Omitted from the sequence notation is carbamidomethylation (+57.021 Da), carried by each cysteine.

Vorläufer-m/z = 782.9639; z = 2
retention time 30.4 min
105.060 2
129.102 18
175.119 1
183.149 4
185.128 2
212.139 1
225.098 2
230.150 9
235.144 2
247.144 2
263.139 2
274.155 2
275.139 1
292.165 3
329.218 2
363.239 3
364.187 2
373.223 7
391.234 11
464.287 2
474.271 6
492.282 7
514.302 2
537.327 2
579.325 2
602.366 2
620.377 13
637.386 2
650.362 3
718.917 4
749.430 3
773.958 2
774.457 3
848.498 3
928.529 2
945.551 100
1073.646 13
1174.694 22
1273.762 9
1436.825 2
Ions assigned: y9 = 945.551, y11 = 1174.694, y10 = 1073.646, b5 = 620.377, b3 = 391.234, y12 = 1273.762, int TK = 230.150, b3-H2O = 373.223, b4 = 492.282, b4-H2O = 474.271, y13^2 = 718.917, y7 = 749.430, y6 = 650.362, a3 = 363.239, b2 = 292.165, prec-NH3^2 = 774.457, y8 = 848.498, b2-H2O = 274.155, y13 = 1436.825, y9-NH3 = 928.529, y12^2 = 637.386, y10^2 = 537.327, int YVT = 364.187, y5 = 579.325, int PVVAF = 514.302, int YV-CO = 235.144, a4 = 464.287, b5-H2O = 602.366, prec-H2O^2 = 773.958, int VTK = 329.218, int YV = 263.139, y1 = 175.119, int TK-H2O = 212.139, b2-NH3 = 275.139
Possible identities:
* KYVTKPVVAFISGR (99%)
Modifications: none | Elemental formula: C74H121N19O18 | Share of listed intensity explained: 89% | Bonds covered: 10 of 13 | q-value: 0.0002 | Protein: Succinate--CoA ligase [ADP-forming] subunit alpha (sucD, A0A0H5B3L8) | Organism: Prevotella intermedia | Neutral mass: 1563.913 Da

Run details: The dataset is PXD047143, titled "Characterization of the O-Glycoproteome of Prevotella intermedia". Sample: Prevotella intermedia ATCC 25611 = DSM 20706. Proteins were digested with trypsin. Fragmentation by HCD; spectra measured on Orbitrap Fusion Lumos.